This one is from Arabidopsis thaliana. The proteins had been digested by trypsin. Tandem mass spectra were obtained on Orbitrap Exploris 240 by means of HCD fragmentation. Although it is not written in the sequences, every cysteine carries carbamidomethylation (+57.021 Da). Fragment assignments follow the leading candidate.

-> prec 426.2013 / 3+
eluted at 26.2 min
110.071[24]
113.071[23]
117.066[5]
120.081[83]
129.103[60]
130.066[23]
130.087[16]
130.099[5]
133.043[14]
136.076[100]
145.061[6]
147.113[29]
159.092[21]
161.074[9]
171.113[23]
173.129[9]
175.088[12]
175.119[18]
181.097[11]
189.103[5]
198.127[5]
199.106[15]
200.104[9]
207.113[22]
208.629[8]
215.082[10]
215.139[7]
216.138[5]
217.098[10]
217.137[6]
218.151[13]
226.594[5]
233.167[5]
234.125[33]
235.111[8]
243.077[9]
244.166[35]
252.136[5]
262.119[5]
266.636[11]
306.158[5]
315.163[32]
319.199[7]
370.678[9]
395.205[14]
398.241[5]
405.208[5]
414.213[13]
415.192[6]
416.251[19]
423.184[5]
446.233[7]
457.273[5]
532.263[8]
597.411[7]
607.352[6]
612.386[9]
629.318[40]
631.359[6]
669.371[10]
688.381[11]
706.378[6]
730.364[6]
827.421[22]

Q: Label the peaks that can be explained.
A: 175.119 -> y1 +R, 395.205 -> y3 +GY, 532.263 -> y4 +H, 266.636 -> y4(2+), 629.318 -> y5 +P, 315.163 -> y5(2+), 730.364 -> y6 +T, 827.421 -> y7 +P, 414.213 -> y7(2+), 262.119 -> b2 +NF, 405.208 -> y7-18(2+), 234.125 -> a2, 171.113 -> PT-28 internal, 181.097 -> PT-18 internal, 199.106 -> PT internal, 110.071 -> imm. H, 120.081 -> imm. F, 136.076 -> imm. Y

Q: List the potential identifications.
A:
  NFGMPTPHGYR - 0.99

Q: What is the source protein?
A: Acetyl-coenzyme A carboxylase carboxyl transferase subunit alpha, chloroplastic (CAC3, Q9LD43), residues 220 to 230; it is shared, with other genes numbering 1.

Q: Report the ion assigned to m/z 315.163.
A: m/z 315.163 corresponds to y5(2+), i.e. the last 5 residues (PHGYR), charge 2+.

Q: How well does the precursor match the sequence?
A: By calculation the m/z is 426.2012, which means an error of +0.2 ppm.

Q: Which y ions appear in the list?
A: y1, y3, y4, y5, y6 and y7.